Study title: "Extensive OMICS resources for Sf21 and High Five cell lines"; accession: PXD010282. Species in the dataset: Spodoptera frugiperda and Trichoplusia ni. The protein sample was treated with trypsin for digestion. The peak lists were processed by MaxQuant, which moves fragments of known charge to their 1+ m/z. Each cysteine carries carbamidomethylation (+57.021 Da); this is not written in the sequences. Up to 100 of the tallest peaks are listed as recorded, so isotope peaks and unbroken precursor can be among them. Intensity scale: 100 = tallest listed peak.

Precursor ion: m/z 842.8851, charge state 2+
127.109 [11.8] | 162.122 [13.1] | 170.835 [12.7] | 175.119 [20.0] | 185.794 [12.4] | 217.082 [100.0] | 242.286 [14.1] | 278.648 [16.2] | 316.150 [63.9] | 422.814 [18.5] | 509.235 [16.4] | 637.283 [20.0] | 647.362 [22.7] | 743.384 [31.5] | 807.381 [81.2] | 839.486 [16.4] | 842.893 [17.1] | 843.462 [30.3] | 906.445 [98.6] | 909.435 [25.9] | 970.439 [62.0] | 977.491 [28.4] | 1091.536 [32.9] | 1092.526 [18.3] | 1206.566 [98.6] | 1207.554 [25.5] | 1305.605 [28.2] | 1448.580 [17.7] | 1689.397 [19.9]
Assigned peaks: 175.119 y1 +R; 637.283 y4 +EWM(ox); 807.381 y6 +AV; 970.439 y7 +Y; 217.082 b2 +TD; 316.150 b3 +V; 743.384 y6-CH4SO; 906.445 y7-CH4SO
Interpretation: TDVVDNAYAVEWM(ox)R
Assignment confidence: fairly high, 90%
Competing matches: n/a
Chemical formula: C73H109N19O25S | Error: -0.4 ppm | Explained intensity: 49% | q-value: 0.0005 | Measured neutral mass: 1683.756 Da | Order not fixed by the main ion series: T1-D2, V4-A7, A9-V10, E11-M13